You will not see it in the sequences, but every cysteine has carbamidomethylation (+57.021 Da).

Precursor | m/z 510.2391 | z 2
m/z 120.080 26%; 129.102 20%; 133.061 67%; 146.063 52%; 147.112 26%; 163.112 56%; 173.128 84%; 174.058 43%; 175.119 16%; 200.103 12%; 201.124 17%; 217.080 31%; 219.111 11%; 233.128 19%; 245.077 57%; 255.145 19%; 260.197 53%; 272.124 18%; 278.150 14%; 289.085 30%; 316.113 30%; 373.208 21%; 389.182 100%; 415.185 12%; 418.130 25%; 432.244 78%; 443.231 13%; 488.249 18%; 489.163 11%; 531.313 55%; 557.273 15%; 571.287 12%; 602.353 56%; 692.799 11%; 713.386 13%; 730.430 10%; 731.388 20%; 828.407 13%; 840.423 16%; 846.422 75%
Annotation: y(4)+ (432.244) | y(8)+ (846.422) | int(DE) (245.077) | y(6)+ (602.353) | y(5)+ (531.313) | y(2)+ (260.197) | a(1)+ (146.063) | b(1)+ (174.058) | int(DE-CO) (217.080) | b(2)+ (289.085) | int(DEA) (316.113) | y(1)+ (147.112) | b(3)+ (418.130) | y(7)+ (731.388) | y(1)-H2O+ (129.102) | int(VGD) (272.124) | y(8)-H2O+ (828.407) | y(7)-H2O+ (713.386) | int(DEAV) (415.185) | b(4)+ (489.163)
Interpretation: (+42.01)-MDEAVGDLK (confidence 99%)
Explained intensity: 56%
Backbone bonds with an ion: 7 of 8
Species: Homo sapiens

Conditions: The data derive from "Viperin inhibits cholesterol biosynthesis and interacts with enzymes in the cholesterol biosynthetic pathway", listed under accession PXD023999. The analysed material came from Homo sapiens. Sample details: strain: HEK293T; material: cells; genotype: 3x-FLAG empty vector; treatment: anti-FLAG pull-down; extract: anti-FLAG immunoprecipitation. The protease used was trypsin. Which instrument and fragmentation? Orbitrap Fusion and HCD.